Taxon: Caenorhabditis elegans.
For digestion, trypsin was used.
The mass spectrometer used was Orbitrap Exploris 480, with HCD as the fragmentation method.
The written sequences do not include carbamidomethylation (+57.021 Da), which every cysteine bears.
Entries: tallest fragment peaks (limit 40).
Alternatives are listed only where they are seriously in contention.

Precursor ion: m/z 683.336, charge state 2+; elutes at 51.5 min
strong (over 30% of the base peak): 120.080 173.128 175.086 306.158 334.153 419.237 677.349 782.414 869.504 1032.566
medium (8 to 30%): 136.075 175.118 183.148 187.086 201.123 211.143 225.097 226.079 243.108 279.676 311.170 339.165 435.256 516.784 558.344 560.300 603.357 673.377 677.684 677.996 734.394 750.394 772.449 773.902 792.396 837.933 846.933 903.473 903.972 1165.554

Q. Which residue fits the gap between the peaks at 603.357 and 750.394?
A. That is a gap of 147.037, so it matches methionine (M) with oxidation (residue mass 147.035).

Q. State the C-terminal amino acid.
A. R = arginine.

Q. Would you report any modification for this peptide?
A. Yes, modified as follows: oxidation on M6.

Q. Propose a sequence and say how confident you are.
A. SIDNWM[+15.9949]ALPFR (confidence 99%)

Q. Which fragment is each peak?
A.
175.118: y1
419.237: y3
603.357: y5
750.394: y6
1165.554: y9
201.123: b2
173.128: a2
120.080: F immonium

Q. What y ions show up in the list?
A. y1, y3, y5, y6 and y9.

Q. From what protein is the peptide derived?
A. Regulator of spindle assembly protein 2 (rsa-2, G5EFV3), residues 346 to 356.

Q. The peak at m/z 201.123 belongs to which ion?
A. m/z 201.123: b2, the first 2 residues (SI), charge 1+.